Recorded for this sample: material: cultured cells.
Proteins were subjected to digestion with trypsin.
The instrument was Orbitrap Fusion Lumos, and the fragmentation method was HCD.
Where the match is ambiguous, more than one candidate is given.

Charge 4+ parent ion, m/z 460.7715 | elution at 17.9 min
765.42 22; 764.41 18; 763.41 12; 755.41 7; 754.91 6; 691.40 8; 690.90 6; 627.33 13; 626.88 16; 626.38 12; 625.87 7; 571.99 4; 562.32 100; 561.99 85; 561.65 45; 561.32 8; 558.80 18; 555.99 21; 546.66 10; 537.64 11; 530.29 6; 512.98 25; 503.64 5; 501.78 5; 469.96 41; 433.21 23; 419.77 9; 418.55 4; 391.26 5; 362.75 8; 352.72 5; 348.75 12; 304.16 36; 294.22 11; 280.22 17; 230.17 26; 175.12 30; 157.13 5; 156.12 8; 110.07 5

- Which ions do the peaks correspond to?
  y1 +R at 175.12; y2 +E at 304.16; y3 +E at 433.21; y6(2+) +PK[TMT6plex]D at 501.78; y7(2+) +G at 530.29; y8(2+) +G at 558.80; y9(2+) +H at 627.33; y9(3+) at 418.55; b1(2+) +[TMT6plex]-K[TMT6plex] at 294.22; b2(2+) +H at 362.75; b3(2+) +G at 391.26; b4(2+) +G at 419.77; b7(3+) +PK[TMT6plex]D at 469.96; b8(3+) +E at 512.98; b9(3+) +E at 555.99; imm. H at 110.07; intact tag at 230.17

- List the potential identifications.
  1) [TMT6plex]-K[TMT6plex]HGGPK[TMT6plex]DEER, very strong, 99%

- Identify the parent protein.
  Superoxide dismutase [Cu-Zn] (SOD1, P00441), residues 71 to 80.